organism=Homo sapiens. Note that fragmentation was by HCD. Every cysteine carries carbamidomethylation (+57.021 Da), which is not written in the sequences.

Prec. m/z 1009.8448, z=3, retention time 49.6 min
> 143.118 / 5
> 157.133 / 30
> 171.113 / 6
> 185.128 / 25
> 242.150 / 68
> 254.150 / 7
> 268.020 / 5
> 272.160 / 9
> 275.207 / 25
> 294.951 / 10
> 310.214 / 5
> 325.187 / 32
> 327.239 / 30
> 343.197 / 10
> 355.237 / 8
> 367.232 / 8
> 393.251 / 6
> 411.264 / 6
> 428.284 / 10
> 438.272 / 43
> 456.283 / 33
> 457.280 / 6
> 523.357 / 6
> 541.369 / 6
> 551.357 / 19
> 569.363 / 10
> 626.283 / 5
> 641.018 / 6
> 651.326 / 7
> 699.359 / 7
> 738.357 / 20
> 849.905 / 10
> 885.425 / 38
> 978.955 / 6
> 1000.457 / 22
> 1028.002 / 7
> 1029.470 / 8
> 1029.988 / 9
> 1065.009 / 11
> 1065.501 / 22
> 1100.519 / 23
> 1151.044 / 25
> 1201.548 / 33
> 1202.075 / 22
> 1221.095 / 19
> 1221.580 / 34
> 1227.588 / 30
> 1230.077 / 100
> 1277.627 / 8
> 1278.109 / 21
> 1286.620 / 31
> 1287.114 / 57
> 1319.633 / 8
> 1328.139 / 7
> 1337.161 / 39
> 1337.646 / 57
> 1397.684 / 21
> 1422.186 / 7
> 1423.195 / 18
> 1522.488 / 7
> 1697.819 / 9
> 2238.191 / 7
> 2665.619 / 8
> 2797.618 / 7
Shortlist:
1) ALGLTLGTTAATSTAGNEGLGGIDFSSSSDKK (99%)
Modifications: none | Chemical formula: C127H211N35O50 | Precursor error: +2.7 ppm | Matched intensity: 78% | Taxon: Homo sapiens | Residues the ladder does not order: A1-L2, S13-A15, G16-E18, G19-L20, G21-I23, S27-D30
Peak labels:
> 143.118 / 5 LG-CO internal
> 157.133 / 30 a2
> 171.113 / 6 LG internal
> 185.128 / 25 b2
> 242.150 / 68 b3
> 254.150 / 7 GLT-H2O internal
> 268.020 / 5 ?
> 272.160 / 9 GLT internal
> 275.207 / 25 y2
> 294.951 / 10 ?
> 310.214 / 5 ?
> 325.187 / 32 ?
> 327.239 / 30 a4
> 343.197 / 10 ?
> 355.237 / 8 b4
> 367.232 / 8 ?
> 393.251 / 6 ?
> 411.264 / 6 ?
> 428.284 / 10 a5
> 438.272 / 43 b5-H2O
> 456.283 / 33 b5
> 457.280 / 6 ?
> 523.357 / 6 ?
> 541.369 / 6 a6
> 551.357 / 19 b6-H2O
> 569.363 / 10 b6
> 626.283 / 5 ?
> 641.018 / 6 ?
> 651.326 / 7 y6
> 699.359 / 7 y14^2
> 738.357 / 20 y7
> 849.905 / 10 ?
> 885.425 / 38 y8
> 978.955 / 6 y20^2
> 1000.457 / 22 y9
> 1028.002 / 7 ?
> 1029.470 / 8 y21^2
> 1029.988 / 9 ?
> 1065.009 / 11 y22^2
> 1065.501 / 22 y22^2 M+1
> 1100.519 / 23 y23^2
> 1151.044 / 25 y24^2
> 1201.548 / 33 y25^2
> 1202.075 / 22 ?
> 1221.095 / 19 y26-H2O^2
> 1221.580 / 34 y26-NH3^2
> 1227.588 / 30 y12
> 1230.077 / 100 y26^2
> 1277.627 / 8 y27-H2O^2
> 1278.109 / 21 y27-NH3^2
> 1286.620 / 31 y27^2
> 1287.114 / 57 y27^2 M+1
> 1319.633 / 8 ?
> 1328.139 / 7 y28-H2O^2
> 1337.161 / 39 y28^2
> 1337.646 / 57 ?
> 1397.684 / 21 y14
> 1422.186 / 7 y30^2
> 1423.195 / 18 ?
> 1522.488 / 7 ?
> 1697.819 / 9 y17
> 2238.191 / 7 ?
> 2665.619 / 8 ?
> 2797.618 / 7 ?